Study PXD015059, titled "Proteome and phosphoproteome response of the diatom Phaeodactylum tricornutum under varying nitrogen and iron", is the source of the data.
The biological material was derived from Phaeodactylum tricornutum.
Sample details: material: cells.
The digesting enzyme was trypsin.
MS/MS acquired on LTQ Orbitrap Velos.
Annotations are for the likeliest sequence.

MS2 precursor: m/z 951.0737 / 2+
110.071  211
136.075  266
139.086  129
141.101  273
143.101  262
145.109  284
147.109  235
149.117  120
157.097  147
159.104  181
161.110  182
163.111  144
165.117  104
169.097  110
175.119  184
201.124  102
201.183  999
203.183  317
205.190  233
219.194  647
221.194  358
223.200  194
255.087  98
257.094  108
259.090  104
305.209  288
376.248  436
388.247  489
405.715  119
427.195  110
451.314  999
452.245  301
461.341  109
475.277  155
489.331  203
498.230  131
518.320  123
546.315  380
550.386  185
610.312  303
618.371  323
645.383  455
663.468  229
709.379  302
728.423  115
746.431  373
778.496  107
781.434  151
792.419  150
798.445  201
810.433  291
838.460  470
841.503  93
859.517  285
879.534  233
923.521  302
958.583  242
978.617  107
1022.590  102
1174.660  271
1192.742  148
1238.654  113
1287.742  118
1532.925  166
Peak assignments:
305.209 → cleaved tag
451.314 → y1
452.245 → b1
475.277 → b2-CH4SO
546.315 → b3-CH4SO
550.386 → y2
610.312 → b3
645.383 → b4-CH4SO
663.468 → y3
709.379 → b4
746.431 → b5-CH4SO
778.496 → y4
792.419 → b5-H2O
810.433 → b5
859.517 → b6-CH4SO
879.534 → y5
923.521 → b6
958.583 → b7-CH4SO
978.617 → y6
1022.590 → b7
1174.660 → b9-CH4SO
1192.742 → y8
1238.654 → b9
1287.742 → b10-CH4SO
Top hit: [iTRAQ8plex]-M[Oxidation]SAVTLVTDLVK[iTRAQ8plex]
Certainty: 90%
Mods: an iTRAQ 8-plex tag on the N-terminus, oxidation on M1 and an iTRAQ 8-plex tag on K12
Calculated mass: 1900.1165 Da
Cleavages seen: 10 of 11
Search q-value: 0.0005
Protein: Importin N-terminal domain-containing protein (PHATRDRAFT_26387, B7FVE6)
Location: 423-434
Protein's organism: Phaeodactylum tricornutum
Order not fixed by the main ion series: S2-A3